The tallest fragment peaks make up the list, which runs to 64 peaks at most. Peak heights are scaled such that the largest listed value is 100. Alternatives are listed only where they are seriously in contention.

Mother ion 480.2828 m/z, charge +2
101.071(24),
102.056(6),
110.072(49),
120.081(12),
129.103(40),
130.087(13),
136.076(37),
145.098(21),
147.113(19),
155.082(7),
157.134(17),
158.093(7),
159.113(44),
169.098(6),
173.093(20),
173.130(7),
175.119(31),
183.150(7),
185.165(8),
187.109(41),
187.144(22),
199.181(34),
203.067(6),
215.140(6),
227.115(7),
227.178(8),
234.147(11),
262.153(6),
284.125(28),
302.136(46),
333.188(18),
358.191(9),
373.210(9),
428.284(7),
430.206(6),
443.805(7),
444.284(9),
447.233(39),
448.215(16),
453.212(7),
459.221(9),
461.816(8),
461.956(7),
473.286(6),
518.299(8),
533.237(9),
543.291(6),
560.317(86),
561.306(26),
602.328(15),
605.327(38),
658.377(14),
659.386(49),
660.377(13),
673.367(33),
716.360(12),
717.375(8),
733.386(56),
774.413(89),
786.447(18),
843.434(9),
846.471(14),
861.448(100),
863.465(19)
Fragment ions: 733.386 y6, 605.327 y5, 199.181 a2, 175.119 y1, 101.071 immonium Q, 846.471 y7, 716.360 y6-NH3, 358.191 y6-H2O^2, 518.299 y4, 227.178 b2, 158.093 y1-NH3, 102.056 immonium E
Hits: {"ILQSTIER": 0.99}
Formula: C41H74N12O14
Calculated mass: 958.5447 Da
Matched intensity: 18%
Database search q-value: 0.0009
Protein: Mitochondrial distribution and morphology protein 34 (MDM34, P53083)
Residues whose order the peaks leave open: T5-E7
Probably co-isolated: VSDVLNASR (2+), giving 187.109 b2, 262.153 y2, 302.136 b3, 333.188 y3, 447.233 y4, 560.317 y5, 659.386 y6, 774.413 y7, 861.448 y8

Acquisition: organism=Saccharomyces cerevisiae. Sample conditions: material: mitochondria; genotype: fmp40 deletion; method: Orbitrap Exploris 480, DDA positive mode. The digestion used trypsin. Fragmentation: HCD.